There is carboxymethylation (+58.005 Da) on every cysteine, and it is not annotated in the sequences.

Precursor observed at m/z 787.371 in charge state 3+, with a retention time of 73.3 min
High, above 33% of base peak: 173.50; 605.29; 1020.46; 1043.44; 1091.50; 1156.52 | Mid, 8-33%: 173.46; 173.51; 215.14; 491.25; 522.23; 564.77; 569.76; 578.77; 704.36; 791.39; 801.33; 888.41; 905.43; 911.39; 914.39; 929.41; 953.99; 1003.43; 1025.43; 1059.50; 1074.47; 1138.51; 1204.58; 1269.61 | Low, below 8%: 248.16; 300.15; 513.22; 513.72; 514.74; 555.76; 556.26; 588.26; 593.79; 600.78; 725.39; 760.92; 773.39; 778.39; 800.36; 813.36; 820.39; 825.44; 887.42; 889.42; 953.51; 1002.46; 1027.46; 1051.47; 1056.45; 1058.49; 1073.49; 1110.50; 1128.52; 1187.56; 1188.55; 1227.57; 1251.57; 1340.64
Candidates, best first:
  ELTDGHFENILADNSVNDQTK: near certain, 99%
PTMs: none
Cleavages seen: 12 of 20
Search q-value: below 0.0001
Protein: Serpin B5 (SERPINB5, F1SMW3)
Position in protein: 138-158
Protein's organism: Sus scrofa
Measured neutral mass: 2359.091 Da
Residues whose order the peaks leave open: E1-F7, D18-Q19, T20-K21
Peak labels: 248.16 = y2 | 491.25 = y4 | 605.29 = y5 | 704.36 = y6 | 791.39 = y7 | 905.43 = y8 | 1020.46 = y9 | 1091.50 = y10 | 1204.58 = y11 | 800.36 = b7 | 929.41 = b8 | 1043.44 = b9 | 522.23 = b9^2 | 1156.52 = b10 | 578.77 = b10^2 | 1269.61 = b11 | 1340.64 = b12 | 588.26 = y5-NH3 | 773.39 = y7-H2O | 887.42 = y8-H2O | 888.41 = y8-NH3 | 1003.43 = y9-NH3 | 1073.49 = y10-H2O | 1074.47 = y10-NH3 | 1187.56 = y11-NH3 | 593.79 = y11-H2O^2 | 911.39 = b8-H2O | 1025.43 = b9-H2O | 513.22 = b9-H2O^2 | 1138.51 = b10-H2O | 569.76 = b10-H2O^2 | 215.14 = a2 | 300.15 = int. LAD

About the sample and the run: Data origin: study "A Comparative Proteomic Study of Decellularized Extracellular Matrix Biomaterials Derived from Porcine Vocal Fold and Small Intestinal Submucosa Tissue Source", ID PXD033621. The analysed material came from Sus scrofa. Sample conditions: material: vocal fold; treatment: decellularized. Proteolysis was carried out with trypsin. Acquisition was done on Orbitrap Fusion.